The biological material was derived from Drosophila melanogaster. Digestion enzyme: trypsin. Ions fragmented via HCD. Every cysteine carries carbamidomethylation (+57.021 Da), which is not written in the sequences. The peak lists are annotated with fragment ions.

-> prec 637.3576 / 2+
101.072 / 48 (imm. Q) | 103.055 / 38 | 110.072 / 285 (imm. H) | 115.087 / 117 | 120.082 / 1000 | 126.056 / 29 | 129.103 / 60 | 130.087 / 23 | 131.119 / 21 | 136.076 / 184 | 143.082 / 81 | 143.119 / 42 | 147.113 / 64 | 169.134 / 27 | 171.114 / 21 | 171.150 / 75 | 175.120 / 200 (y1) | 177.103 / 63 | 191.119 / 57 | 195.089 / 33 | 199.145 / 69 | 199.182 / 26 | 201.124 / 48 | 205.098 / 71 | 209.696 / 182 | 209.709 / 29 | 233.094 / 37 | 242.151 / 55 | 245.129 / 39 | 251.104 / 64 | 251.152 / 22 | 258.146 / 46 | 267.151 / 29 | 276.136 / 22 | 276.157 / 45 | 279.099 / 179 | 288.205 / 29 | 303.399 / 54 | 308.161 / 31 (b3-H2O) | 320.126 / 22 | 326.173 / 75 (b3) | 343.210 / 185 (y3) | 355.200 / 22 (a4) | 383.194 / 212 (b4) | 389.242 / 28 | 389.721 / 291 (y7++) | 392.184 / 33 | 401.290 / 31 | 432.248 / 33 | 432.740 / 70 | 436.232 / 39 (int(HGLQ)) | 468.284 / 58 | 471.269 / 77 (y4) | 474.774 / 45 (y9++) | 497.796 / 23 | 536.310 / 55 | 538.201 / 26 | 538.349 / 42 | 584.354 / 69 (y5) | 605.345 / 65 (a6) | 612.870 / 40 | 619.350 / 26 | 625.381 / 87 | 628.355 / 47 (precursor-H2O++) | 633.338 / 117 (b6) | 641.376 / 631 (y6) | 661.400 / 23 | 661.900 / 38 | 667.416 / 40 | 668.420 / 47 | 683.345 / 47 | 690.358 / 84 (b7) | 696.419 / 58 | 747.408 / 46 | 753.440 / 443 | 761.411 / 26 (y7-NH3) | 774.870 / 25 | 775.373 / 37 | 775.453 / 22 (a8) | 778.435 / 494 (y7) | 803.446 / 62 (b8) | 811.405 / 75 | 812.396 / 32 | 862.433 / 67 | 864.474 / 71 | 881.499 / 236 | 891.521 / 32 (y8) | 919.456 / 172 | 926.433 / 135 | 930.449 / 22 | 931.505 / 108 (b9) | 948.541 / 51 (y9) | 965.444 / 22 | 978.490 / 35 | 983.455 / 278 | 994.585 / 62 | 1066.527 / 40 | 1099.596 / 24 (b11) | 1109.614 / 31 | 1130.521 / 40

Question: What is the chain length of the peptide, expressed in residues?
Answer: Length: 12 residues.

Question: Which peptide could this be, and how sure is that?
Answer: (-17.03)-QTLGIHGLQPAR [confident, 99%]

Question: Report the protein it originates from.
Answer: Malic enzyme (Men-b, E1JIZ4), residues 74 to 85.

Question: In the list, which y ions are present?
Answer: y1, y3, y4, y5, y6, y7, y8 and y9.

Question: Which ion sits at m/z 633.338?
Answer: m/z 633.338, ion b6, the first 6 residues (QTLGIH), charge 1+.

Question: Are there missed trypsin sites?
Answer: No missed cleavages.